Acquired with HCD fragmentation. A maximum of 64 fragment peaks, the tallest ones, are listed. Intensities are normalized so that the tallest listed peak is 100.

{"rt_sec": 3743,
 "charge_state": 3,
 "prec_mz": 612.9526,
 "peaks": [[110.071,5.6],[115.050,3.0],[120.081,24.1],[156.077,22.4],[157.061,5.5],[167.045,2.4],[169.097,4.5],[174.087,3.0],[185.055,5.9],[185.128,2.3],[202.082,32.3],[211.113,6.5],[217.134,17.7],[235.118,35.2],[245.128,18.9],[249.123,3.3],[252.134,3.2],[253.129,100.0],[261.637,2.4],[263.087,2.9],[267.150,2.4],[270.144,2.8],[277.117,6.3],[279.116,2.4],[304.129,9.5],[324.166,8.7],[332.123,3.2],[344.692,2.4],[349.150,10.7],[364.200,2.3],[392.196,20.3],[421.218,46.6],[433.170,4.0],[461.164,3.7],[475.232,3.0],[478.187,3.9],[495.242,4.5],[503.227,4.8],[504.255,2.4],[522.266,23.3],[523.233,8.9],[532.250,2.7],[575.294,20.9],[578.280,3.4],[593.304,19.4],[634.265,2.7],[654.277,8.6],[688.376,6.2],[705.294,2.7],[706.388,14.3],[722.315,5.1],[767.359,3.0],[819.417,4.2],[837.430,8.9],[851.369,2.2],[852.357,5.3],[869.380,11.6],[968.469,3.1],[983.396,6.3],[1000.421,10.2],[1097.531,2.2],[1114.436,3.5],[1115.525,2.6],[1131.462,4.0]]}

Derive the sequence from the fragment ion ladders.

The neutral mass calculated from the precursor m/z 612.9526 and charge 3+ is 1835.836 Da.

From a start of water plus a proton (19.018), the y ions read from the C-terminal end:
y1 156.077: +137.059 = H
y2 253.129: +97.052 = P
y3 324.166: +71.037 = A
y4 421.218: +97.052 = P
y5 522.266: +101.048 = T
y6 593.304: +71.038 = A
y7 706.388: +113.084 = L/I
y8 837.430: +131.042 = M
y9 968.469: +131.039 = M
y10 1115.525: +147.056 = F
Difference between MH+ and the last y ion: 721.32 = a gap (residues unknown)

The b series is read from the N-terminus and starts from a proton (1.007):
b2 202.082: +201.075 = tentatively N + S, order unknown
b3 349.150: +147.068 = F
b4 478.187: +129.037 = E
b6 722.315: +244.128 = tentatively F + P, or L/I + M, order unknown
b7 869.380: +147.065 = F
b8 1000.421: +131.041 = M
b9 1131.462: +131.041 = M

From these steps alone: [201.075 Da]FE[244.128 Da]FMMLATPAPH. I and L are not distinguished.

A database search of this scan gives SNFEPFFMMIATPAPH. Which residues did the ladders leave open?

SN weighs 201.075, for the gap of 201.075.
PF weighs 244.121, for the gap of 244.128.
Total: 1835.837 Da calculated, 1835.836 Da from the precursor.

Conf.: 99%
Fragment assignments:
156.08,y1
253.13,y2
324.17,y3
421.22,y4
211.11,y4++
522.27,y5
261.64,y5++
593.30,y6
706.39,y7
837.43,y8
968.47,y9
1115.53,y10
202.08,b2
349.15,b3
478.19,b4
722.32,b6
869.38,b7
1000.42,b8
1131.46,b9
235.12,y2-H2O
504.26,y5-H2O
575.29,y6-H2O
688.38,y7-H2O
344.69,y7-H2O++
819.42,y8-H2O
1097.53,y10-H2O
185.06,b2-NH3
332.12,b3-NH3
461.16,b4-NH3
851.37,b7-H2O
852.36,b7-NH3
983.40,b8-NH3
1114.44,b9-NH3
174.09,a2
169.10,PA internal
185.13,IA internal
217.13,PF-CO internal
245.13,PF internal
249.12,FE-CO internal
252.13,ATP-H2O internal
263.09,MM internal
270.14,ATP internal
277.12,FE internal
279.12,FM internal
392.20,PFF internal
523.23,PFFM internal
654.28,PFFMM internal
767.36,PFFMMI internal
110.07,immonium H
120.08,immonium F